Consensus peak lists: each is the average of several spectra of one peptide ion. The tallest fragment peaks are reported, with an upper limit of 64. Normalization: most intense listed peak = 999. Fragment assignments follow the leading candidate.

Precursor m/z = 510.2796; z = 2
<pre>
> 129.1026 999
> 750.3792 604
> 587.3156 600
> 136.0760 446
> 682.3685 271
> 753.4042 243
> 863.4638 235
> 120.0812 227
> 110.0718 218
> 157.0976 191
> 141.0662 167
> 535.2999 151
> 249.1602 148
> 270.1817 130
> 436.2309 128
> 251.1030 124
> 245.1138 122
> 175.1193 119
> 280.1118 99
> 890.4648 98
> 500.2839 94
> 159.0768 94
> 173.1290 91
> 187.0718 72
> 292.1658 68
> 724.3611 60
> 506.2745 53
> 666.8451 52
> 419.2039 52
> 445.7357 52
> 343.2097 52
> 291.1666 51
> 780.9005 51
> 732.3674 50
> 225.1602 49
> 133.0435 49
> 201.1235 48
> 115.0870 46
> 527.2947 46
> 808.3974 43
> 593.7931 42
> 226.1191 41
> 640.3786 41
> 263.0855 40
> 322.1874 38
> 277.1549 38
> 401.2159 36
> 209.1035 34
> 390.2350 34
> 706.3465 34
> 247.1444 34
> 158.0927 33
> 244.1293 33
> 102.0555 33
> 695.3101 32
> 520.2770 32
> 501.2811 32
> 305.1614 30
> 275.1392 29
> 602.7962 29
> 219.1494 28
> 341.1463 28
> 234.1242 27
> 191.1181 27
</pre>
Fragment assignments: 129.1026 a2+, 750.3792 y6+, 587.3156 y5+, 136.0760 imm Y, 863.4638 y7+, 157.0976 b2+, 249.1602 int(LY-CO), 270.1817 b3+, 251.1030 int(YS), 245.1138 y2+, 500.2839 y4+, 506.2745 int(YSVR), 343.2097 int(SVR), 732.3674 y6-H2O+, 277.1549 int(LY), 401.2159 y3+, 102.0555 imm E, 520.2770 b5+, 501.2811 y4+ isotope
Shortlist:
1. GVLYSVRPE | 99%
Explained intensity: 55%
Backbone bonds with an ion: 6 of 8
From protein: Transcription termination/antitermination protein NusA (nusA, P0AFF6)
Location: 181-189

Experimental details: Taxonomy: Escherichia coli. Ion dissociation was performed by HCD.